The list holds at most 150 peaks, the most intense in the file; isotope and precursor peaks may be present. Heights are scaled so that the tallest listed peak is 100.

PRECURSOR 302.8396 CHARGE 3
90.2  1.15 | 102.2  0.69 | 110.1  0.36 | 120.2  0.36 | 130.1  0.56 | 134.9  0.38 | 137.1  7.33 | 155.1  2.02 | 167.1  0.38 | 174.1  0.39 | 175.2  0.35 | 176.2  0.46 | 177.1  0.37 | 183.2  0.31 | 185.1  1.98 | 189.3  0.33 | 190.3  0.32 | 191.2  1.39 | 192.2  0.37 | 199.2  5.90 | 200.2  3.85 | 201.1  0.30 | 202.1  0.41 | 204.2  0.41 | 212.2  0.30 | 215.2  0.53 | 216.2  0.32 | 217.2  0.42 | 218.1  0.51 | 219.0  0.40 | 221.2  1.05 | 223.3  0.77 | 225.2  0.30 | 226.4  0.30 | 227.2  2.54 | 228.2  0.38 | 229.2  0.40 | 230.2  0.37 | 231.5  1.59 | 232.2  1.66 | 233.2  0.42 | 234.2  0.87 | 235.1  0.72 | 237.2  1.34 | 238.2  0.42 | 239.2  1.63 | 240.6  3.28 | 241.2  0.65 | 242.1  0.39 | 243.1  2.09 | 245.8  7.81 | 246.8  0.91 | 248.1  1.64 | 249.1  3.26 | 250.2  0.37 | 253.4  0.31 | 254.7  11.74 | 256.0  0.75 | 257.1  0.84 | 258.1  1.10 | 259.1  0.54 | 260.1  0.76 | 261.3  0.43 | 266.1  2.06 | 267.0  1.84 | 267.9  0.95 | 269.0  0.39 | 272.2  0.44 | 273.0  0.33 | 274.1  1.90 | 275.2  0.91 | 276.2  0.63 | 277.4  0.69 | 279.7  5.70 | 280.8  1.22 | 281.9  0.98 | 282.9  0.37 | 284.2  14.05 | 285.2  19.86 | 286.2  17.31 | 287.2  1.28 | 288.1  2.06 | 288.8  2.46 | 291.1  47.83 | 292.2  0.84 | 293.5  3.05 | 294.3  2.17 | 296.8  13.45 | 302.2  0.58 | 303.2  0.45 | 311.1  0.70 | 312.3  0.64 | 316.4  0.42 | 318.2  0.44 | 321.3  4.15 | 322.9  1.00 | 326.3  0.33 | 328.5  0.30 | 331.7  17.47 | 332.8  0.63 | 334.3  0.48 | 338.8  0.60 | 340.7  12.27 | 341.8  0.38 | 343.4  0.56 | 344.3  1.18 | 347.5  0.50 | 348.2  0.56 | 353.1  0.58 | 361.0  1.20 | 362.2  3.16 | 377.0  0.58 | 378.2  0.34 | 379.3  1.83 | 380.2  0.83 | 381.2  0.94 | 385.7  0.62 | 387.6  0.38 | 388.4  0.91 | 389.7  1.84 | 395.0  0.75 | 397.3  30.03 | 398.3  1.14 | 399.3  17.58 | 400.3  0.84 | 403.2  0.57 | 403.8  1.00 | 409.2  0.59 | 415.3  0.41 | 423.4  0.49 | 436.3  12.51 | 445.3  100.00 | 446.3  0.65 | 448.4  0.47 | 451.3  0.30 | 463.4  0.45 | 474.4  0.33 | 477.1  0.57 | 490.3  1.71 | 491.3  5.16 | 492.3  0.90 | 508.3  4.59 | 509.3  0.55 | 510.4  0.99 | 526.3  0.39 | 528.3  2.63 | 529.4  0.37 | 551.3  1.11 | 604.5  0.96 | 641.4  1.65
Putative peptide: QHIELTR[Label:13C(6)15N(4)] (almost certain)
Modifications: a heavy SILAC label on R7 | Formula: C32[13C]6H65N9[15N]4O12 | Theoretical neutral mass: 905.4958 Da | Precursor error: +1.3 ppm | Protein: Tryptophan--tRNA ligase (trpS, P67592) | Location: 150-156 | Neutral mass: 905.497 Da
Peak annotations: {"399.3": "y3", "528.3": "y4", "321.3": "y5++", "266.1": "b2", "508.3": "b4", "254.7": "b4++", "249.1": "b2-NH3", "491.3": "b4-NH3", "400.3": "y3 iso1", "492.3": "b4-NH3 iso1", "509.3": "b4 iso1", "529.4": "y4 iso1"}

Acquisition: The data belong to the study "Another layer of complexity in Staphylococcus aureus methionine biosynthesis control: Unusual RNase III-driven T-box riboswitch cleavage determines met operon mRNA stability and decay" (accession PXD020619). Derived from Staphylococcus aureus subsp. aureus str. Newman. Digestion was done with trypsin. Fragmentation: CID. Low-resolution MS/MS; allow 0.5 m/z on fragment masses.